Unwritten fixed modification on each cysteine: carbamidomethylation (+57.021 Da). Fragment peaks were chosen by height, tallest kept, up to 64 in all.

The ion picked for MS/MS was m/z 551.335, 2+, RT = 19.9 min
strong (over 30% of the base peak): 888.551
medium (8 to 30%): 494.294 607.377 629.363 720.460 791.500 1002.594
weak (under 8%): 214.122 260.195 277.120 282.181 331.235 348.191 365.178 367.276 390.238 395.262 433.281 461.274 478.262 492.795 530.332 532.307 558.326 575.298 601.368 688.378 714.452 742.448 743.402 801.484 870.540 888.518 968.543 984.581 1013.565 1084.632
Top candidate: VNPALLYALK (secure, 99%)
Elemental formula: C53H88N12O13 | Calculated monoisotopic mass: 1100.6594 Da | Intensity explained: 82% | Cleavages seen: 8 of 9 | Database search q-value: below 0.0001 | Organism: Akkermansia muciniphila | Residues whose order the peaks leave open: L9-K10
Labelled peaks: 260.195 = y2 | 282.181 = int PAL | 331.235 = y3 | 348.191 = int LYA | 365.178 = b4-NH3 | 390.238 = int LLY | 395.262 = int PALL | 461.274 = int ALLY | 478.262 = b5-NH3 | 494.294 = y4 | 558.326 = int PALLY | 607.377 = y5 | 629.363 = int PALLYA | 720.460 = y6 | 791.500 = y7 | 888.551 = y8 | 1002.594 = y9

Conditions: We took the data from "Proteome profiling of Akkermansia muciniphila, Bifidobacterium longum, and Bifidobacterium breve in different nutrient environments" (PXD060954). Source organism: Akkermansia muciniphila ATCC BAA-835. The sample: strain: ATCC BAA-835; treatment: monoculture; medium: BHI base medium; material: cell pellet; time: 24 h. The digestion used trypsin. Acquisition instrument: timsTOF Pro.